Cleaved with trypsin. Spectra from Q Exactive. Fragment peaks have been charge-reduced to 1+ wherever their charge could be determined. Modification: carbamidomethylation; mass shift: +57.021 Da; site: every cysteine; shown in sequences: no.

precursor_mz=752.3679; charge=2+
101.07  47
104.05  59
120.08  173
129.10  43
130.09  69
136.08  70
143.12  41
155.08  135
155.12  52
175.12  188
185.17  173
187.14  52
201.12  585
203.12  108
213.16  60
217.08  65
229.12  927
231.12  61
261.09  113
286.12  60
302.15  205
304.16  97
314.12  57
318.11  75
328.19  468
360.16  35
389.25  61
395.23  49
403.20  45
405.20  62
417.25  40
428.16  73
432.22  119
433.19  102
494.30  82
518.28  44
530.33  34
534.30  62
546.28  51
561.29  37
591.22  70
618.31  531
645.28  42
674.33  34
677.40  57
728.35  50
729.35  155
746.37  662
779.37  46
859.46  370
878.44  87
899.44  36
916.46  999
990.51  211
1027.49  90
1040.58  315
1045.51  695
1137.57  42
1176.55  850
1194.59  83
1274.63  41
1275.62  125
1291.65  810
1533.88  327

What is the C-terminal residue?
R, that is, arginine.

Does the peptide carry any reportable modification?
None to report.

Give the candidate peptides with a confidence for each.
DLVMEGIQWQER
Reliability: very high

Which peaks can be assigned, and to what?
{"y7": 916.46, "b2": 229.12, "y9": 1176.55, "y8": 1045.51, "y5": 746.37, "a2": 201.12, "b3": 328.19, "y1": 175.12, "internal-LV-CO": 185.17, "y10": 1275.62, "y3": 432.22, "internal-ME": 261.09, "internal-VM-CO": 203.12, "y2": 304.16, "y8-H2O": 1027.49, "internal-MEG": 318.11, "internal-VM": 231.12, "internal-LV": 213.16, "immonium M": 104.05, "y5-H2O": 728.35, "immonium Q": 101.07, "y7-NH3": 899.44, "internal-VME": 360.16}

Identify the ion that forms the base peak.
At m/z 916.46 the ion is y7, which denotes the last 7 residues (GIQWQER), charge 1+.

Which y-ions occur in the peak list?
y1, y2, y3, y5, y7, y8, y9 and y10.

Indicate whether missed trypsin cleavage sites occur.
Missed sites: 0.